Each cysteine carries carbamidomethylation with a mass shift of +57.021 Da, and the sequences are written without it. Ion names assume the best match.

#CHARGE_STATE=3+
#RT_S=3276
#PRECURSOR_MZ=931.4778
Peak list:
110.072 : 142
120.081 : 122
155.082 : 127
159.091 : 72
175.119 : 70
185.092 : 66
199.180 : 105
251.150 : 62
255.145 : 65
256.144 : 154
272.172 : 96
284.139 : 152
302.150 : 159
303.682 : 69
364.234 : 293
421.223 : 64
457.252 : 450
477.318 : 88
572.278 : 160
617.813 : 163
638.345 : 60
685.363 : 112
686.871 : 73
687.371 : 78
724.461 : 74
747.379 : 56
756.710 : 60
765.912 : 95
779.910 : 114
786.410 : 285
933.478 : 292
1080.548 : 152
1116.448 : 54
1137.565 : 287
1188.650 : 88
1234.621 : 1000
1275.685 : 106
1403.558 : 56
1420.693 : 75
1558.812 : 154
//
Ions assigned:
m/z 110.072: imm. H
m/z 120.081: imm. F
m/z 155.082: int PG
m/z 159.091: imm. W
m/z 175.119: y1
m/z 185.092: int SP
m/z 199.180: a2
m/z 251.150: int LH
m/z 255.145: y2-NH3
m/z 256.144: int PW-CO
m/z 272.172: y2
m/z 284.139: int PW
m/z 302.150: int PGF
m/z 364.234: b3
m/z 457.252: y4
m/z 477.318: b4
m/z 572.278: y5
m/z 617.813: y11(2+)
m/z 638.345: b10(2+)
m/z 685.363: y6
m/z 686.871: b11(2+)
m/z 687.371: b11(2+)+i
m/z 724.461: b6-H2O
m/z 779.910: b12(2+)
m/z 786.410: y7
m/z 933.478: y8
m/z 1080.548: y9
m/z 1137.565: y10
m/z 1188.650: b9
m/z 1234.621: y11
m/z 1275.685: b10
m/z 1420.693: y12
m/z 1558.812: b12
Match: ILHIKHW[+31.9898]LDSPWPGFFTLDGQPR
Estimated probability: 0.85
Alternatives: other 0.15
Calculated monoisotopic mass: 2791.4235 Da
Matched intensity: 92%
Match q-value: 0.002
Source protein: 2-oxoglutarate dehydrogenase complex component E1 (OGDH, Q02218)

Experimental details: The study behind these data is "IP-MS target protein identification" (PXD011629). Experimental condition: material: SDS-PAGE gel band of immunoprecipitate; treatment: immunoprecipitation with monoclonal antibody; extract: antibody pull-down, in-gel digest. Digestion protease: trypsin. Fragment ions were generated by HCD.